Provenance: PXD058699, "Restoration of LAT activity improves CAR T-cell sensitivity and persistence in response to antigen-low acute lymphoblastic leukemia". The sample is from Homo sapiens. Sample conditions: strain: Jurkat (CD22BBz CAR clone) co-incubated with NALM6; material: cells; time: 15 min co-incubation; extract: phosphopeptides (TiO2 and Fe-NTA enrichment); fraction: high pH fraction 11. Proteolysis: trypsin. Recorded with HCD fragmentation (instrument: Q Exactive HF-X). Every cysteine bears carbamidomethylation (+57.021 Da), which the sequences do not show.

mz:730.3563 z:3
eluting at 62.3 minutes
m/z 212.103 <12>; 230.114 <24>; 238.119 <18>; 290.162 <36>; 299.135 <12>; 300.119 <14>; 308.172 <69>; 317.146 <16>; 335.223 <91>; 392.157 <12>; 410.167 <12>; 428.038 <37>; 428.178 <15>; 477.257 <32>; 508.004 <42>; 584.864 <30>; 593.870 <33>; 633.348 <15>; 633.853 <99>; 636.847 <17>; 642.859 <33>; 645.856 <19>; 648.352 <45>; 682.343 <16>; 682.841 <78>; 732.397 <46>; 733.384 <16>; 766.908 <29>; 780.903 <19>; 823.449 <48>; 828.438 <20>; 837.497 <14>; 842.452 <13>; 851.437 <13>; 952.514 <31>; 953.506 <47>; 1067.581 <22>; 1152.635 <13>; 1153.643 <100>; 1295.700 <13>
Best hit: ESTQLS[Phospho]PADLTEGK[Label:2H(4)]PTDPSK[Label:2H(4)] (highly likely, 90%)
PTMs: phosphorylation on S6, a SILAC label on K14 and a SILAC label on K20
Calculated mass: 2188.0388 Da
Share of listed intensity explained: 29%
Backbone bonds with an ion: 6 of 19
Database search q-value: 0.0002
Protein: RNA cytosine C(5)-methyltransferase NSUN2 (NSUN2, Q08J23)
Organism: Homo sapiens
Measured neutral mass: 2188.047 Da
Order taken from the database: E1-S6, P7-A8, D9-L10, T11-E12, G13-K14, P15-D17, P18-K20
Ion assignments: internal STQ-H2O 299.135, b3-H2O 300.119, internal STQ 317.146, y3 335.223, b4-H2O 428.178, y6 648.352, y14^2 732.397, y15-H3PO4^2 766.908, y16-H3PO4^2 823.449, y8 837.497, y10 1067.581, y12 1295.700